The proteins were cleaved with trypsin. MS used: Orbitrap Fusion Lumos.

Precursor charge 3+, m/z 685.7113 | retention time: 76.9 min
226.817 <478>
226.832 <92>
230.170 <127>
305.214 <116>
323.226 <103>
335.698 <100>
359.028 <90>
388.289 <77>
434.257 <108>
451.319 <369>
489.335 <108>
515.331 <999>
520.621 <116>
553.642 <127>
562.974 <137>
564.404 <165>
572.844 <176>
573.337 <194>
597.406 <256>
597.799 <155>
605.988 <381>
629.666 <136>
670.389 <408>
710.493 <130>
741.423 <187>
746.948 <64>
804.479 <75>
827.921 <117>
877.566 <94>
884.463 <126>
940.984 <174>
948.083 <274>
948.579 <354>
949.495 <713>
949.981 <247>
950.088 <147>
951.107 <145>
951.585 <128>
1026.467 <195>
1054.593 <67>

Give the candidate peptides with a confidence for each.
(+304.21)-Q(+0.98)TFNDDYRIPVLIR [0.90] or (+304.21)-QTFN(+0.98)DDYRIPVLIR [0.05]
The site of the modification is ambiguous.

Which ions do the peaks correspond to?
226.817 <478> [n/a]
226.832 <92> [n/a]
230.170 <127> [n/a]
305.214 <116> [cleaved tag]
323.226 <103> [n/a]
335.698 <100> [n/a]
359.028 <90> [n/a]
388.289 <77> [n/a]
434.257 <108> [b1]
451.319 <369> [n/a]
489.335 <108> [n/a]
515.331 <999> [y8²⁺]
520.621 <116> [n/a]
553.642 <127> [n/a]
562.974 <137> [n/a]
564.404 <165> [n/a]
572.844 <176> [y9²⁺]
573.337 <194> [n/a]
597.406 <256> [y5]
597.799 <155> [n/a]
605.988 <381> [n/a]
629.666 <136> [n/a]
670.389 <408> [n/a]
710.493 <130> [y6]
741.423 <187> [n/a]
746.948 <64> [n/a]
804.479 <75> [n/a]
827.921 <117> [b11²⁺]
877.566 <94> [n/a]
884.463 <126> [b12²⁺]
940.984 <174> [n/a]
948.083 <274> [n/a]
948.579 <354> [n/a]
949.495 <713> [n/a]
949.981 <247> [n/a]
950.088 <147> [n/a]
951.107 <145> [n/a]
951.585 <128> [n/a]
1026.467 <195> [b6]
1054.593 <67> [n/a]

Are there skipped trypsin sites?
The number of missed sites is 1: after R8.